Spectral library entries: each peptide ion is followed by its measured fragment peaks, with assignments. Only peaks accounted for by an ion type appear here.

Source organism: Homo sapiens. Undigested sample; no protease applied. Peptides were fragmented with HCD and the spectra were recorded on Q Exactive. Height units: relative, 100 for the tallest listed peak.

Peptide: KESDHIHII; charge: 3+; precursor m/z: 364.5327
84.045 (3) = immonium E-H2O
84.081 (28) = immonium K-NH3
86.097 (100) = immonium L/I
102.055 (4) = immonium E
110.072 (37) = immonium H
132.102 (16) = y1
223.155 (3) = internal HI-CO
245.186 (3) = y2
251.150 (4) = internal HI
358.857 (7) = prec-NH3(3+)
415.693 (12) = b7-NH3(2+)
424.206 (11) = b7(2+)
473.242 (3) = y8-H2O(2+)
482.246 (2) = y8(2+)
580.238 (5) = b5-NH3
693.321 (7) = b6-NH3
710.346 (6) = b6
Posterior probability: 0.99

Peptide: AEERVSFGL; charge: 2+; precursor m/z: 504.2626
72.081 (29) = immonium V
84.045 (7) = immonium E-H2O
86.097 (100) = immonium L/I
102.055 (14) = immonium E
120.081 (41) = immonium F
132.102 (48) = y1
173.092 (22) = a2
189.123 (31) = y2
201.087 (18) = b2
672.330 (12) = b6
791.402 (11) = a7
807.433 (19) = y7
819.400 (21) = b7
876.422 (30) = b8
Posterior probability: 0.99

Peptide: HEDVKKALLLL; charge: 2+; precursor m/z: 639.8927
110.072 (57) = immonium H
132.102 (29) = y1
227.176 (12) = y2-H2O
239.114 (11) = a2
245.186 (19) = y2
249.096 (9) = b2-H2O
267.109 (41) = b2
382.135 (12) = b3
461.261 (16) = b8(2+)
481.202 (10) = b4
517.804 (70) = b9(2+)
574.346 (100) = b10(2+)
921.520 (10) = b8
1012.678 (10) = y9
Posterior probability: 0.99